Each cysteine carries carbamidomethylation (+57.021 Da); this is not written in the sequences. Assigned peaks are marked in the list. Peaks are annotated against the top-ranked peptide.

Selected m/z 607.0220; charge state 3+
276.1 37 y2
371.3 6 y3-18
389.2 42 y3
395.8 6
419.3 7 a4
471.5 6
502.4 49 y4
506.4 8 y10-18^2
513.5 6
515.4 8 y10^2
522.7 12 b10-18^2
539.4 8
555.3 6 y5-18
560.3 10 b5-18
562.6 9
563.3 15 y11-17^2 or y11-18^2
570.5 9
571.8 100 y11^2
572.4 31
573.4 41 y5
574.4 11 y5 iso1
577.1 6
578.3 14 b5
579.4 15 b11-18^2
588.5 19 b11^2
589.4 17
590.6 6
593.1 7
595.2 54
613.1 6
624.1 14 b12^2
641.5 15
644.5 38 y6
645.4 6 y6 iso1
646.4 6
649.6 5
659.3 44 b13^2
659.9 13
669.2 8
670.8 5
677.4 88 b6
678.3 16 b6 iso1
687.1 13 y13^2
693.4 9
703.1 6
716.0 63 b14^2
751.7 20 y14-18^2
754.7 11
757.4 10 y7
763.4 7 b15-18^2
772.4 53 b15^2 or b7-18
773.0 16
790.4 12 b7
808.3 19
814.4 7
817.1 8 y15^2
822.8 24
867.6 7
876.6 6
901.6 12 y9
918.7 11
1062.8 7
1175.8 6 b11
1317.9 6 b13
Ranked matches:
1. VSLFMVLQSGLAALLTR (0.99)
Formula: C83H143N21O22S; Calculated monoisotopic mass: 1818.0437 Da; Bond coverage: 12 of 16; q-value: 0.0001; Measured neutral mass: 1818.044 Da; Residues the ladder does not order: V1-S2, L3-F4, S9-G10, T16-R17

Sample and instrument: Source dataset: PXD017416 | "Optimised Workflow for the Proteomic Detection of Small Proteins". Source species: Bacillus subtilis subsp. subtilis str. 168. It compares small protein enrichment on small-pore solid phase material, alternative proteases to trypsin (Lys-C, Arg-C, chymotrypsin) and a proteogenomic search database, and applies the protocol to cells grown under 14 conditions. The peptides come from proteins digested with trypsin. Fragmentation was done with CID. MS2 resolution: low (0.5 m/z tolerance).